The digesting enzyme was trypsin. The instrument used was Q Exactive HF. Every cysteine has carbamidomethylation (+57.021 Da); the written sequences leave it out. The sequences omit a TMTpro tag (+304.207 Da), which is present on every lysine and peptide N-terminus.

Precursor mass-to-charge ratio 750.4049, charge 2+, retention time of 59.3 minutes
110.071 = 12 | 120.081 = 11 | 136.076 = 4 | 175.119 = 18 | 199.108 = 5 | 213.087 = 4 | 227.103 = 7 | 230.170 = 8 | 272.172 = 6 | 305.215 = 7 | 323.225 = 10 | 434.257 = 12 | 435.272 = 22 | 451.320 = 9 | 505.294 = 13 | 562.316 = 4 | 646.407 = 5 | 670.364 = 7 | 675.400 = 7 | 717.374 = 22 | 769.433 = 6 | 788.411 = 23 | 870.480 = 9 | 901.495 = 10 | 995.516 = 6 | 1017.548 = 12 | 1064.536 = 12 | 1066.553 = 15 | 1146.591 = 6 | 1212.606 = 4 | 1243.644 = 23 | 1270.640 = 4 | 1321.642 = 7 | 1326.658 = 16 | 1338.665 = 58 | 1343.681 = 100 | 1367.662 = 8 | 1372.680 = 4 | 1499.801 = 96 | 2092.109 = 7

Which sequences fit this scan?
{"EAGISSTDFIR": 0.99}

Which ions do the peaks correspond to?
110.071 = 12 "none" | 120.081 = 11 "immonium F" | 136.076 = 4 "none" | 175.119 = 18 "y1+" | 199.108 = 5 "none" | 213.087 = 4 "none" | 227.103 = 7 "none" | 230.170 = 8 "none" | 272.172 = 6 "none" | 305.215 = 7 "tag ion" | 323.225 = 10 "none" | 434.257 = 12 "b1+" | 435.272 = 22 "y3+" | 451.320 = 9 "none" | 505.294 = 13 "b2+" | 562.316 = 4 "b3+" | 646.407 = 5 "none" | 670.364 = 7 "none" | 675.400 = 7 "b4+" | 717.374 = 22 "none" | 769.433 = 6 "none" | 788.411 = 23 "none" | 870.480 = 9 "none" | 901.495 = 10 "none" | 995.516 = 6 "y9+" | 1017.548 = 12 "none" | 1064.536 = 12 "none" | 1066.553 = 15 "y10+" | 1146.591 = 6 "none" | 1212.606 = 4 "b9+" | 1243.644 = 23 "none" | 1270.640 = 4 "none" | 1321.642 = 7 "none" | 1326.658 = 16 "none" | 1338.665 = 58 "none" | 1343.681 = 100 "none" | 1367.662 = 8 "none" | 1372.680 = 4 "none" | 1499.801 = 96 "p+" | 2092.109 = 7 "none"

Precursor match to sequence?
Calculated m/z: 750.4049; error: 0.0 ppm.

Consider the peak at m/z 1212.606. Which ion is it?
That's b9+ at m/z 1212.606, in other words the first 9 residues (EAGISSTDF), charge 1+.